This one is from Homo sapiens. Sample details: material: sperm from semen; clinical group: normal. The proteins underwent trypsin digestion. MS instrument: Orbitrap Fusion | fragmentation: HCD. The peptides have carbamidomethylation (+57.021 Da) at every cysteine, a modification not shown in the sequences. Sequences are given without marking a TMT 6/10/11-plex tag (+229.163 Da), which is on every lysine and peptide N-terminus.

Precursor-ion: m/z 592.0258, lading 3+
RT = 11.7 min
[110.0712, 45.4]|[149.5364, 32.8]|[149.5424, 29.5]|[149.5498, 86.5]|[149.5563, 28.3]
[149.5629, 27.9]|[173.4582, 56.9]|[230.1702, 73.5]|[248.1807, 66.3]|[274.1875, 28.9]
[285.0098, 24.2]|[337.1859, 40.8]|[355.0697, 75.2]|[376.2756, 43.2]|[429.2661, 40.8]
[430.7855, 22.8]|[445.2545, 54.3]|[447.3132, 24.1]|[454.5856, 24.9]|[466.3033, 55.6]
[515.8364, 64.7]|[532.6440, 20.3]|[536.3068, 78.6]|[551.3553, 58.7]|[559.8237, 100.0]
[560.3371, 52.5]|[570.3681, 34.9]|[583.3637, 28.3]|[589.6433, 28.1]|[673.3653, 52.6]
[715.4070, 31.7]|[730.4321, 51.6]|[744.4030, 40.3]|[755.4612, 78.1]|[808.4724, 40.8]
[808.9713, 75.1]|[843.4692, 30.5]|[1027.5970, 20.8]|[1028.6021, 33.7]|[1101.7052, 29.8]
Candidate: KTATAVAHCK
Reliability: 99%
Modified residues: only the fixed ones
Precursor error: +0.9 ppm
Cleavages seen: 6 of 9
Protein match: Small ribosomal subunit protein uS9 (RPS16, P62249)
Taxon: Homo sapiens
Order not shown by the fragments: K1-T4
Assignments: y1 (376.2756); y2 (536.3068); y3 (673.3653); y3(2+) (337.1859); y4 (744.4030); y5 (843.4692); b4(2+) (430.7855); b5(2+) (466.3033); b6(2+) (515.8364); b7 (1101.7052); b7(2+) (551.3553); imm(H) (110.0712); intact tag (230.1702)